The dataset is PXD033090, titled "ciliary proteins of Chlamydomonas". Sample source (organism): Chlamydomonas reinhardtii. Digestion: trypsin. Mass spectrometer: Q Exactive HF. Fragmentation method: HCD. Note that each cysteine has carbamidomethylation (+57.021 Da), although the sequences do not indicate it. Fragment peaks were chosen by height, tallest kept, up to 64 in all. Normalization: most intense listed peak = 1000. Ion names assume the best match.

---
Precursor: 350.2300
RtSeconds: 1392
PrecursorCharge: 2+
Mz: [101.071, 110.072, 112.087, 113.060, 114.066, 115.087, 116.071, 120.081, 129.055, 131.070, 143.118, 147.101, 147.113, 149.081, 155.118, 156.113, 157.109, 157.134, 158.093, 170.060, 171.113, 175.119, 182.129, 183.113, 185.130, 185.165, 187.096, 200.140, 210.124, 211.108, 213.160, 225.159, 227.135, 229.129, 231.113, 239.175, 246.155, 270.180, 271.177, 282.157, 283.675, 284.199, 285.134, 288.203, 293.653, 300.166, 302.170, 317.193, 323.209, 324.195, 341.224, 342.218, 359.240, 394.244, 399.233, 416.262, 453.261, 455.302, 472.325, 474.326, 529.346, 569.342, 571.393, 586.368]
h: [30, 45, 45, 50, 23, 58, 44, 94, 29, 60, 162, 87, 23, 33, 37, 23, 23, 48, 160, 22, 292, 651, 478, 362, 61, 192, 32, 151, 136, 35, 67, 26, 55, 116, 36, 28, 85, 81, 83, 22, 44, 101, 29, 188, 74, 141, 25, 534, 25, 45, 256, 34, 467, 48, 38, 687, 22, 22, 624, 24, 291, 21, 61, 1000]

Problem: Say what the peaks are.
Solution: 112.087: R-NH3 immonium | 143.118: a_2 | 157.109: y_1-H2O | 158.093: y_1-NH3 | 171.113: b_2 | 175.119: y_1 | 185.165: int LV-CO | 213.160: int LV | 229.129: y_2-NH3 | 246.155: y_2 | 270.180: int GLV | 284.199: b_3 | 300.166: y_3-NH3 | 317.193: y_3 | 341.224: precursor-H2O^2+ | 399.233: y_4-NH3 | 416.262: y_4 | 529.346: y_5 | 569.342: y_6-NH3 | 586.368: y_6

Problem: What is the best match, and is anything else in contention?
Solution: LGLVAAR
How sure: probable, 90%